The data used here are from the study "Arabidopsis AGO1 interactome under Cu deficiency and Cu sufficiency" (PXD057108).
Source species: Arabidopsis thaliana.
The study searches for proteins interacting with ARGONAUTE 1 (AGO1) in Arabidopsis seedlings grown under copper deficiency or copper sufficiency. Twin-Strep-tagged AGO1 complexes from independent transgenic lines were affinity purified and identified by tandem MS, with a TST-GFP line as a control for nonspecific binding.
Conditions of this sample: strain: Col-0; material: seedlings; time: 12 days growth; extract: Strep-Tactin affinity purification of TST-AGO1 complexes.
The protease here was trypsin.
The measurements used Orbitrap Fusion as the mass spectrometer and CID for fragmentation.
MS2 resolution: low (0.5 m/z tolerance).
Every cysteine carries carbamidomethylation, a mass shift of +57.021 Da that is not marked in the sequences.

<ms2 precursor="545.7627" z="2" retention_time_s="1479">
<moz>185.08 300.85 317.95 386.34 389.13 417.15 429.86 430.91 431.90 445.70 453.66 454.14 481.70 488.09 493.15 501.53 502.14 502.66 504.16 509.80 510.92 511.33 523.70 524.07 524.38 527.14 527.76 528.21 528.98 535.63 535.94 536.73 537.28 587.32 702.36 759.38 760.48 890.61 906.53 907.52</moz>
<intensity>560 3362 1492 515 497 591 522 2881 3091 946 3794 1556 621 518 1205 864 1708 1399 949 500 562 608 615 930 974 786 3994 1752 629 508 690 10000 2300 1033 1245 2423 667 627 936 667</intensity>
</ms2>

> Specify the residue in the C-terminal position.
Lysine (K)

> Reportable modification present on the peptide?
No modification to report.

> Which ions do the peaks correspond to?
| m/z | ion |
|---|---|
| 587.32 | y5 |
| 702.36 | y6 +D |
| 759.38 | y7 +G |
| 906.53 | y8 +F |
| 453.66 | y8^2+ |
| 502.14 | y9^2+ +P |
| 185.08 | b2 +SP |
| 389.13 | b4 +FG |
| 504.16 | b5 +D |
| 536.73 | prec-H2O^2+ |
| 760.48 | y7 13C |
| 907.52 | y8 13C |

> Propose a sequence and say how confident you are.
* SPFGDTTHTK, 99%